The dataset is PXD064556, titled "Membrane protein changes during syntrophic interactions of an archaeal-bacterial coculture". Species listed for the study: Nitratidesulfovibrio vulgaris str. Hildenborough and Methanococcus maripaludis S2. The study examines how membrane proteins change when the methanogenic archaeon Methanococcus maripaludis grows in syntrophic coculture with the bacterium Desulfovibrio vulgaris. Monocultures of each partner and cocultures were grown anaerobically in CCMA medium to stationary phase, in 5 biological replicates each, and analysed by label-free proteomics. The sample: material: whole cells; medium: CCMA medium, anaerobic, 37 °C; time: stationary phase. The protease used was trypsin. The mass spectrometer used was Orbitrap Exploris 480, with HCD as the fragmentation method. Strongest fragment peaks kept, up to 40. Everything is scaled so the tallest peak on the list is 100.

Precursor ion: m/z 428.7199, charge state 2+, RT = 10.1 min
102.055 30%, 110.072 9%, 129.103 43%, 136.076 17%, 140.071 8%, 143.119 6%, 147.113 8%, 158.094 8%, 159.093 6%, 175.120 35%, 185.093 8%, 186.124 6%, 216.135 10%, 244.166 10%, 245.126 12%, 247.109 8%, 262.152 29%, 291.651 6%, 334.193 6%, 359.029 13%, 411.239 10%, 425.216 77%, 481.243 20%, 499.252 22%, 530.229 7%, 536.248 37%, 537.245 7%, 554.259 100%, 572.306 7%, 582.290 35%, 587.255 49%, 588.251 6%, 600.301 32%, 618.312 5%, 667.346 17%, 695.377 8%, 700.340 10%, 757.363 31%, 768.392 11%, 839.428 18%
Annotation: y5 = 587.26 | a2 = 129.10 | y1 = 175.12 | y7 = 757.36 | y6 = 700.34 | imm(H) = 110.07 | y1-NH3 = 158.09 | y4 = 530.23
Hits:
1. VGIGSDH[Oxidation]R [moderate, 70%]